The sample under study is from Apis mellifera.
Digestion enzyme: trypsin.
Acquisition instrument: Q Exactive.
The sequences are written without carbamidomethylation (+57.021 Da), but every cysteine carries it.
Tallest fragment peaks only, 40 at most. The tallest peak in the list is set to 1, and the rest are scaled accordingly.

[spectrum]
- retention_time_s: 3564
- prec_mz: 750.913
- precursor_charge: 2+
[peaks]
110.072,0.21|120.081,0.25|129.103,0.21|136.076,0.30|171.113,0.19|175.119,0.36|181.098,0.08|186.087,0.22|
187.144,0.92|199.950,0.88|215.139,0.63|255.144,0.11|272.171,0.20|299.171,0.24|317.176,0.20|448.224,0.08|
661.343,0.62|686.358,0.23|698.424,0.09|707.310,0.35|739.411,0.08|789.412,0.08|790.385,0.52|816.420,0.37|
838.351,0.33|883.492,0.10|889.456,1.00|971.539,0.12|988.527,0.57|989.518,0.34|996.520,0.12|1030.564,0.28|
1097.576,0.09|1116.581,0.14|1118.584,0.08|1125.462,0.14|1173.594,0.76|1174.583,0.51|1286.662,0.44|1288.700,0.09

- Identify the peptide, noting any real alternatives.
  1. TIIGQVVEGNAFPR (very strong, 99%)

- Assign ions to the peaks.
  {"120.081": "F immonium", "171.113": "internal IG", "175.119": "y1", "186.087": "internal GQ", "187.144": "a2", "215.139": "b2", "255.144": "y2-NH3", "272.171": "y2", "299.171": "internal IGQ", "661.343": "y6", "790.385": "y7", "889.456": "y8", "988.527": "y9", "1116.581": "y10", "1173.594": "y11"}

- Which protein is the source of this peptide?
  Transcription factor SPT20 homolog (LOC409852, A0A7M7R412), residues 605 to 618.